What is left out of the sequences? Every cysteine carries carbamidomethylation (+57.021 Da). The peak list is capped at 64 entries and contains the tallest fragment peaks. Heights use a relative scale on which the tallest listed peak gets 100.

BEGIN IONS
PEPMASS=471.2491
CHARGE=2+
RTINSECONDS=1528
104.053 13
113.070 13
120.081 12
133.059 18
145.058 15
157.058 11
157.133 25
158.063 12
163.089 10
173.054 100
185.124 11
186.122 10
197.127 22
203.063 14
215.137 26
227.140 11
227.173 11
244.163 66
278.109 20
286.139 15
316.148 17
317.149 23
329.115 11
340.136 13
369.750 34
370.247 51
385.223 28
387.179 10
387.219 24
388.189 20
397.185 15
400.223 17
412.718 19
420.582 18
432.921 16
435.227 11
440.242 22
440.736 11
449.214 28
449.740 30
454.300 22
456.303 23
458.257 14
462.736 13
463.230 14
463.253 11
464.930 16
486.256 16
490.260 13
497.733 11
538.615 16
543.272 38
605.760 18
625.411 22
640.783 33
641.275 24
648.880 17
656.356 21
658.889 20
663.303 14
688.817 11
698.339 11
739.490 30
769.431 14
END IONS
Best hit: not identified
Observed mass: 940.484 Da

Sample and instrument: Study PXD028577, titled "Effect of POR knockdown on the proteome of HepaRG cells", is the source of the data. Species of origin: Homo sapiens. Experimental condition: strain: HepaRG; material: differentiated HepaRG cells. Protease: trypsin. Instrument of acquisition: 6550 iFunnel Q-TOF LC/MS.